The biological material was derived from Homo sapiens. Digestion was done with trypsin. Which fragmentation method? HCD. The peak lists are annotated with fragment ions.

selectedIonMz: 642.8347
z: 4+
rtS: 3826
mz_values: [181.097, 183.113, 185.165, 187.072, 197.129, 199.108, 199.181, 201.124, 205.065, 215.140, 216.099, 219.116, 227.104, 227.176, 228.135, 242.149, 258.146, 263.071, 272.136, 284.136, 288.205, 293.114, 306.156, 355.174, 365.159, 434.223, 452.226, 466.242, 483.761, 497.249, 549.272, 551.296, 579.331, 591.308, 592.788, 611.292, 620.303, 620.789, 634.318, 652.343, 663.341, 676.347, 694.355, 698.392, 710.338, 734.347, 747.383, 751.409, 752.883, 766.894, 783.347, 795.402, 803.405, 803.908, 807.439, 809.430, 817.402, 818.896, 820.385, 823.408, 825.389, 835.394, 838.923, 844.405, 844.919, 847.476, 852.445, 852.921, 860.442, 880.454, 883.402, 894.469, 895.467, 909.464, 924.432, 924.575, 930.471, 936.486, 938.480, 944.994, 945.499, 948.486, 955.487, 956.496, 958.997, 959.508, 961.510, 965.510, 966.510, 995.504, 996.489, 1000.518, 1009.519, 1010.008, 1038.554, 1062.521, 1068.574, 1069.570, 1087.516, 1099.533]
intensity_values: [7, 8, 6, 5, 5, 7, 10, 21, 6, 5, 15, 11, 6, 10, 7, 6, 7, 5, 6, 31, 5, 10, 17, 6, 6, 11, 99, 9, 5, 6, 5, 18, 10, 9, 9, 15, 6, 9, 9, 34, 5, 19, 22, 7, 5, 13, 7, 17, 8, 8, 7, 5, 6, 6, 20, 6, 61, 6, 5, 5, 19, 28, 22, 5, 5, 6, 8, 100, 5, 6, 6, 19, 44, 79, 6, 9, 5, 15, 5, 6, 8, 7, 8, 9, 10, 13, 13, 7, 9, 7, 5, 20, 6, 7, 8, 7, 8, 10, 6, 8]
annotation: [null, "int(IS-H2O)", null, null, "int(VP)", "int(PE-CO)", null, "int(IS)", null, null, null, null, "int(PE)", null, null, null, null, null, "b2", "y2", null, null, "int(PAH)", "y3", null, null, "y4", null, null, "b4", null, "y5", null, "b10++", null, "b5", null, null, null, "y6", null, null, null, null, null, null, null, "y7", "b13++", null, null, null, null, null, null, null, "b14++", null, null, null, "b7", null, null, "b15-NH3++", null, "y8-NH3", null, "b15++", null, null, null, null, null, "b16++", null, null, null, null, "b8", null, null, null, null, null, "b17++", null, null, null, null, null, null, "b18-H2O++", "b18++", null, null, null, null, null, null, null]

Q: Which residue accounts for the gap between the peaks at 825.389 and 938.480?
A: They sit 113.091 apart, and that matches leucine or isoleucine (L/I) (residue mass 113.084).

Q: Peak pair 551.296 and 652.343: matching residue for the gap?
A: The observed gap, 101.047, agrees with the residue mass of threonine (T), 101.048.

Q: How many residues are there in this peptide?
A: A total of 23 residues.

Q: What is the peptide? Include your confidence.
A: DRPQNVDISRPPEEALVTVPAHQ - 0.99

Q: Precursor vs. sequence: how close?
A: Against the calculated m/z of 642.8346, the error is +0.2 ppm.

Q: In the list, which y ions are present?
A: y2, y3, y4, y5, y6 and y7.

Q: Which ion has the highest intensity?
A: m/z 852.921 is labelled b15++, which refers to the first 15 residues (DRPQNVDISRPPEEA), charge 2+.

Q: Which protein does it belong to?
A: 6-phosphofructo-2-kinase/fructose-2,6-bisphosphatase 4 (PFKFB4, Q16877), residues 447 to 469.